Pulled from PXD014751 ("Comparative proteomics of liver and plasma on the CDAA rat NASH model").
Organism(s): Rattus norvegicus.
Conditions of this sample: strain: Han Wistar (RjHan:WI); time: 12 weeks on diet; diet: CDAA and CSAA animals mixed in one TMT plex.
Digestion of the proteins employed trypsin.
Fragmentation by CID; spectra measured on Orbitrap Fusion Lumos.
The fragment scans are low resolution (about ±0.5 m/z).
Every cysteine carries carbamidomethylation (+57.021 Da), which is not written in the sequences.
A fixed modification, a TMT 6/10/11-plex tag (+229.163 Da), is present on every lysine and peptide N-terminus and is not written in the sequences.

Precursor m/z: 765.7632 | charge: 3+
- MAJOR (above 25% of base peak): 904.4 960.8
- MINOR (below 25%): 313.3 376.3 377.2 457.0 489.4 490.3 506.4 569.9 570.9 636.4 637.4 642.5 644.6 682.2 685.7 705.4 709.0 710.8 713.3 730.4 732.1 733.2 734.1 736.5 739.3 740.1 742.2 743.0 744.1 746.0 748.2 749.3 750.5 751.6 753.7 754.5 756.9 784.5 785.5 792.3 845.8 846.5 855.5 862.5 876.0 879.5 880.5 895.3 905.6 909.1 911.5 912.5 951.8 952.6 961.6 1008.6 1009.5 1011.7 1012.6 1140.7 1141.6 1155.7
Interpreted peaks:
- 376.3: y1 +K
- 489.4: y2 +L
- 636.4: y3 +F
- 750.5: y4 +N
- 879.5: y5 +E
- 1008.6: y6 +E
- 1155.7: y7 +F
- 642.5: b3 +WLL
- 784.5: b5 +AA
- 855.5: b6 +A
- 912.5: b7 +G
- 1011.7: b8 +V
- 1140.7: b9 +E
- 904.4: b14(2+)
- 960.8: b15(2+) +L
- 377.2: y1 13C
- 490.3: y2 13C
- 637.4: y3 13C
- 751.6: y4 13C
- 785.5: b5 13C
- 880.5: y5 13C
- 1012.6: b8 13C
- 1141.6: b9 13C
Peptide candidates: {"WLLAAAGVEFEENFLK": "near certain, 99%"}
Mods: only the fixed ones | Elemental formula: C104[13C]8H169N21[15N]2O28 | Calculated mass: 2294.2717 Da | Explained intensity: 66% | Bonds covered: 12 of 15 | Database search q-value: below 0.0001 | Residues whose order the peaks leave open: W1-L3